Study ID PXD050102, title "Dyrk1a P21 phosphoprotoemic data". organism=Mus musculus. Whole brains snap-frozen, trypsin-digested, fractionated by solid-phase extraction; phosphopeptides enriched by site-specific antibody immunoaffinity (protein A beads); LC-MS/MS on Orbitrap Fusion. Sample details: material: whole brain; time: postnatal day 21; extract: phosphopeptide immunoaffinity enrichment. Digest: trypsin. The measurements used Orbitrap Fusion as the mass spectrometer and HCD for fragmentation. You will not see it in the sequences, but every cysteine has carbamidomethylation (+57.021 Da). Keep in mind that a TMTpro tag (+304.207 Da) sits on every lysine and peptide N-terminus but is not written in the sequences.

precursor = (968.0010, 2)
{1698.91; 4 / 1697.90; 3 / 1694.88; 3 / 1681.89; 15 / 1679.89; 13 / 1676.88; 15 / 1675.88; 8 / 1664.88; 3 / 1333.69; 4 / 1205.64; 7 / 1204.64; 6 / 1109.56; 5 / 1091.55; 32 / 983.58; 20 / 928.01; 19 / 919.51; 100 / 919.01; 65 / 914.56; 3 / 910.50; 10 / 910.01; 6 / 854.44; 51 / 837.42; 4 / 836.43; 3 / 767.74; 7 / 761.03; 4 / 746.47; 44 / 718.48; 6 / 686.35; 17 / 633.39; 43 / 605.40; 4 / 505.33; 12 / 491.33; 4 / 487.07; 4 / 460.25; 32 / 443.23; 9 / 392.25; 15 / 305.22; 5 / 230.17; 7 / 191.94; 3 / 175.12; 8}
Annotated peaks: y1 = 175.12 | y4 = 460.25 | y6 = 686.35 | y8 = 854.44 | b1 = 392.25 | b2 = 505.33 | b3 = 633.39 | b4 = 746.47 | b6 = 914.56 | y4-NH3 = 443.23 | y8-H2O = 836.43 | y8-NH3 = 837.42 | y11-H3PO4 = 1091.55 | y12-H3PO4 = 1204.64 | b7-H3PO4 = 983.58 | a3 = 605.40 | a4 = 718.48 | prec-H3PO4²⁺ = 919.01 | whole tag = 305.22 | prec-H3PO4²⁺ 13C = 919.51 | y12-H3PO4 13C = 1205.64
Top hit: SLQLPAS(ph)PAPEPSTR, probability 99%
Mods: phosphorylation on S7
Molecular formula: C75[13C]7H137N20[15N]2O29P
Error: +2.0 ppm
Intensity explained: 78%
Source protein: Pleckstrin homology domain-containing family A member 6 (Plekha6, Q7TQG1)
Residues: 967-981
Protein's organism: Mus musculus